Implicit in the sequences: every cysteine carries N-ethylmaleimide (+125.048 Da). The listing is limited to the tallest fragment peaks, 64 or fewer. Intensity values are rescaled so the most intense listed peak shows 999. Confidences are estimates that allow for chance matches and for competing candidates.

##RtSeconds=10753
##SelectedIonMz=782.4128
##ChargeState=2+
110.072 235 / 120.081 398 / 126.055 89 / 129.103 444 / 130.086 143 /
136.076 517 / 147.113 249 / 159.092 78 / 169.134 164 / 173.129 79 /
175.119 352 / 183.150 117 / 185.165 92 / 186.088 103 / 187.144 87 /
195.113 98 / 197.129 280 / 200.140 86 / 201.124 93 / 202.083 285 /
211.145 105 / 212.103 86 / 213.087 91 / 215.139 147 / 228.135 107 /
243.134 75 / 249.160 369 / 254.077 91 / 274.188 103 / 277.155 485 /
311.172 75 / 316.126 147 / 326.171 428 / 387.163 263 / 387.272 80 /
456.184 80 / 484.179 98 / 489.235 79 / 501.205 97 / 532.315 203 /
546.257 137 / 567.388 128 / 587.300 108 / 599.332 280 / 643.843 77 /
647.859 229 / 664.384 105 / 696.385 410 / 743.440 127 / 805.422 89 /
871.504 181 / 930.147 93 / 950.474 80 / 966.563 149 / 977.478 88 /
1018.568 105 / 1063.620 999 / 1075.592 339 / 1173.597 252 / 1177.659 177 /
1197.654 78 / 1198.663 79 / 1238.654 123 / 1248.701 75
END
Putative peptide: NSNANPPTFFLTLK
ID confidence: 0.90
Chemical formula: C72H110N18O21
Error: +1.1 ppm
Matched intensity: 32%
Bonds covered: 6 of 13
Neutral mass: 1562.811 Da
Residues whose order the peaks leave open: N1-S2, P7-L13
Assignments:
| m/z | ion |
|---|---|
| 120.081 | immonium F |
| 129.103 | y(1)-H2O |
| 130.086 | y(1)-NH3 |
| 147.113 | y(1) |
| 202.083 | b(2) |
| 316.126 | b(3) |
| 387.163 | b(4) |
| 484.179 | b(5)-NH3 |
| 501.205 | b(5) |
| 532.315 | y(9)^2 |
| 966.563 | y(8) |
| 1063.620 | y(9) |
| 1177.659 | y(10) |
| 1248.701 | y(11) |

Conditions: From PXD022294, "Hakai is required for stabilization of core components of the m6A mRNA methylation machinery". Species of origin: Drosophila melanogaster. Conditions of this sample: strain: S2R+; material: cells; genotype: control knockdown (lacZ dsRNA). Proteolysis: trypsin. The mass spectrometer used was Q Exactive Plus, with HCD as the fragmentation method.